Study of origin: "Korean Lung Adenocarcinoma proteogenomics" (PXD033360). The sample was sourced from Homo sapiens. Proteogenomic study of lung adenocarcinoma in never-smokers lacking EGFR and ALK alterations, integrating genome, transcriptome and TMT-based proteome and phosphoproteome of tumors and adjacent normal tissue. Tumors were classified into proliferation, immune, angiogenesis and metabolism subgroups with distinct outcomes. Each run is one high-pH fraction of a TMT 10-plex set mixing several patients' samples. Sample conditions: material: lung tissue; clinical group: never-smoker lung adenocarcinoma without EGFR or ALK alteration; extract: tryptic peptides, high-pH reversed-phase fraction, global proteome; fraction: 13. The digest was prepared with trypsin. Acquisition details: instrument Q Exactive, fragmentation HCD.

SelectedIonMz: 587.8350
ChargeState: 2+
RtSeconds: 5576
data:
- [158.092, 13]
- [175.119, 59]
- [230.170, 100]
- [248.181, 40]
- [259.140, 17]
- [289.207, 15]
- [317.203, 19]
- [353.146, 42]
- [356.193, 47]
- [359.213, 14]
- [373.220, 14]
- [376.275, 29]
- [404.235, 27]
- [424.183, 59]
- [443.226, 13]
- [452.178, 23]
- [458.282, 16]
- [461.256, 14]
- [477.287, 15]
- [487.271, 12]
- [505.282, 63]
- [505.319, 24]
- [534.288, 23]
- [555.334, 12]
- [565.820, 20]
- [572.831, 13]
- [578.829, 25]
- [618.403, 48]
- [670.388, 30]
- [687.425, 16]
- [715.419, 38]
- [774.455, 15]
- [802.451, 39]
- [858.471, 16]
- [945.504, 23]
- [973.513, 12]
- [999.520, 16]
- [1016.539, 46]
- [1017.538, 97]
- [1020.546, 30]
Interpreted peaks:
175.119	y1 +R
373.220	y3 +PT
670.388	y6 +PLS
858.471	y8 +ST
317.203	b1 +(+229.16)-S
404.235	b2 +S
505.282	b3 +T
715.419	b5 +PL
802.451	b6 +S
158.092	y1-NH3
259.140	y2-NH3
356.193	y3-NH3
443.226	y4-NH3
487.271	b3-H2O
289.207	a1
477.287	a3
687.425	a5
774.455	a6
578.829	precursor-H2O 2+
230.170	cleaved tag
Top hit: (+229.16)-SSTPLSPTR
Conf.: 0.99
PTMs: a TMT 6/10/11-plex tag on the N-terminus | Calculated mass: 1173.6556 Da | Precursor error: -0.2 ppm | Explained intensity: 50% | Bonds covered: 6 of 8 | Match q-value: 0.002 | Source protein: Prelamin-A/C (LMNA, P02545) | Neutral mass: 1173.655 Da | Cleavage: one end was not made by the enzyme | Residues whose order the peaks leave open: P4-L5, P7-T8